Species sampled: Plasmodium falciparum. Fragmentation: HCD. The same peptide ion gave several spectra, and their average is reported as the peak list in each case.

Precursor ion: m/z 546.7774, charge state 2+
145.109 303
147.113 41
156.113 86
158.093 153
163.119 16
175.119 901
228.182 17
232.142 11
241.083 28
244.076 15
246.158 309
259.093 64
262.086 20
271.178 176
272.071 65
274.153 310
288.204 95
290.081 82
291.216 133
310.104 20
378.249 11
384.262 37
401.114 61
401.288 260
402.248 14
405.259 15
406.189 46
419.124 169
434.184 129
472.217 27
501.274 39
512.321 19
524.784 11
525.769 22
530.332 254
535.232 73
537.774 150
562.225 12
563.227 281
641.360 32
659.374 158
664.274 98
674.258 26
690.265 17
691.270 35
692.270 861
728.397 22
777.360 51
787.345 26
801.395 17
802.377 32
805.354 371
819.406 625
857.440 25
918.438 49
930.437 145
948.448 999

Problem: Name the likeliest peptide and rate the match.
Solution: [iTRAQ4plex]-EC[Carbamidomethyl]EEIIR, high

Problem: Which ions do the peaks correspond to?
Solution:
175.12: y1
288.20: y2
401.29: y3
530.33: y4
659.37: y5
819.41: y6
274.15: b1
434.18: b2
563.23: b3
692.27: b4
805.35: b5
918.44: b6
158.09: y1-NH3
271.18: y2-NH3
384.26: y3-NH3
512.32: y4-H2O
641.36: y5-H2O
801.40: y6-H2O
802.38: y6-NH3
674.26: b4-H2O
787.35: b5-H2O
246.16: a1
406.19: a2
535.23: a3
664.27: a4
777.36: a5
537.77: p-H2O 2+
241.08: int(EE-H2O)
259.09: int(EE)
262.09: int(C[Carbamidomethyl]E-CO)
272.07: int(C[Carbamidomethyl]E-H2O)
290.08: int(C[Carbamidomethyl]E)
401.11: int(C[Carbamidomethyl]EE-H2O)
419.12: int(C[Carbamidomethyl]EE)
145.11: cleaved tag

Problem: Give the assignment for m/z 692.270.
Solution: The peak at m/z 692.270 is b4: the first 4 residues (ECEE), charge 1+.

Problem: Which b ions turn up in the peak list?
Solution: b1, b2, b3, b4, b5 and b6.

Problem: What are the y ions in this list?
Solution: y1, y2, y3, y4, y5 and y6.